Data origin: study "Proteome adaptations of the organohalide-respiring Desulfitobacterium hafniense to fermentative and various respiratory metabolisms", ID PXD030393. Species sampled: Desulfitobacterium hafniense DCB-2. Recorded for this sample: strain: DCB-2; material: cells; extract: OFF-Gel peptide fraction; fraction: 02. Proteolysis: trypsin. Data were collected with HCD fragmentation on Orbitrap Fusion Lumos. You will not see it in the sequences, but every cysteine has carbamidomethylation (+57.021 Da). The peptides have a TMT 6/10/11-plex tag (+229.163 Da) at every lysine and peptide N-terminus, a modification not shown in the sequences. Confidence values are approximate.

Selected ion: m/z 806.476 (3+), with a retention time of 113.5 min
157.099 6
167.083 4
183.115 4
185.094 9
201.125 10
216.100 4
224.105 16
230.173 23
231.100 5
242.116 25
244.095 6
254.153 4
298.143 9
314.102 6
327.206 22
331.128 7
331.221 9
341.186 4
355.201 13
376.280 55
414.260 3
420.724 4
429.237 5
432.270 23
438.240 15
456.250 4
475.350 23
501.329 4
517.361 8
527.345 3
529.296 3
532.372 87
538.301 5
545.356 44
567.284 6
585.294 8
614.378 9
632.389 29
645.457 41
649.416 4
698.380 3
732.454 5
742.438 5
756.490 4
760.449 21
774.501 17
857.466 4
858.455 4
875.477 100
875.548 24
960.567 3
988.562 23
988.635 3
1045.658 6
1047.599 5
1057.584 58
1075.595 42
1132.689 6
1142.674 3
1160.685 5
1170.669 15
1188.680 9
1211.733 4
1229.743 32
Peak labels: 376.280 -> y1, 475.350 -> y2, 532.372 -> y3, 645.457 -> y4, 774.501 -> y5, 875.548 -> y6, 988.635 -> y7, 1045.658 -> y8, 1132.689 -> y9, 1229.743 -> y10, 331.221 -> b1, 432.270 -> b2, 545.356 -> b3, 632.389 -> b4, 760.449 -> b5, 875.477 -> b6, 988.562 -> b7, 1075.595 -> b8, 1188.680 -> b9, 756.490 -> y5-H2O, 1211.733 -> y10-H2O, 414.260 -> b2-H2O, 527.345 -> b3-H2O, 614.378 -> b4-H2O, 742.438 -> b5-H2O, 857.466 -> b6-H2O, 858.455 -> b6-NH3, 1057.584 -> b8-H2O, 1170.669 -> b9-H2O, 517.361 -> a3, 732.454 -> a5, 960.567 -> a7, 1047.599 -> a8, 1160.685 -> a9, 157.099 -> internal GV, 167.083 -> internal PS-H2O, 183.115 -> internal LS-H2O, 185.094 -> internal PS, 201.125 -> internal LS, 216.100 -> internal SQ, 224.105 -> internal PSG-H2O, 231.100 -> internal TE, 242.116 -> internal PSG, 244.095 -> internal QD, 331.128 -> internal SQD, 355.201 -> internal IPSG, 429.237 -> internal DISI, 456.250 -> internal PSGLT, 585.294 -> internal PSGLTE, 230.173 -> whole tag
Peptide call: TTLSQDISIPSGLTELGVK (99%)
Elemental formula: C101[13C]8H187N23[15N]2O35; Calculated monoisotopic mass: 2416.3831 Da; Cleavages seen: 18 of 18; From protein: Iron-containing alcohol dehydrogenase (Dhaf_0514, B8FUT5); Residues: 332-350; Precursor neutral mass: 2416.406 Da; Cleavage: one end was not made by the enzyme; Stretches of unproven order: none